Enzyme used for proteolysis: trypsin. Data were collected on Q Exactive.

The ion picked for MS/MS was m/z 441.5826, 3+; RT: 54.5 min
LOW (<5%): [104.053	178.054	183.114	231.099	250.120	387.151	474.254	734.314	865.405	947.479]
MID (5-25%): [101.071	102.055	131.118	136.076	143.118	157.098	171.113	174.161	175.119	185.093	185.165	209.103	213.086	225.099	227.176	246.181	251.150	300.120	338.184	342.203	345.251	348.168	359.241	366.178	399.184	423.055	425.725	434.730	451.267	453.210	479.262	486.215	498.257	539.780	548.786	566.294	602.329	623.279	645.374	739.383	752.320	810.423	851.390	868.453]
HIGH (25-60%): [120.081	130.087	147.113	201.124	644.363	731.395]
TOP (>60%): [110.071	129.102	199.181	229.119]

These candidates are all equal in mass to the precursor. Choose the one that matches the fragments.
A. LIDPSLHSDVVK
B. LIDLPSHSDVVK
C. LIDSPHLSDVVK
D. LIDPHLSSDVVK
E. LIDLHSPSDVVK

Chosen: E (LIDLHSPSDVVK). Looking at matched b and y ions, we get 6 for A, 8 for B, 6 for C, 6 for D and 10 for E.

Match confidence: 99%
Assigned peaks: y1 +K at 147.113; y2 +V at 246.181; y3 +V at 345.251; y6 +PSD at 644.363; y7 +S at 731.395; y8 +H at 868.453; y8++ at 434.730; y10++ +DL at 548.786; b2 +LI at 227.176; b3 +D at 342.203; y1-H2O at 129.102; y1-NH3 at 130.087; y8-H2O++ at 425.725; y10-H2O++ at 539.780; a2 at 199.181; internal SP-CO at 157.098; internal SP at 185.093; internal ID-CO at 201.124; internal HS at 225.099; internal ID at 229.119; internal LH at 251.150; internal PSD at 300.120; internal LHS at 338.184; internal DLH at 366.178; internal SPSD at 387.151; internal DLHS at 453.210; internal IDLH at 479.262; internal PSDVV at 498.257; immonium H at 110.071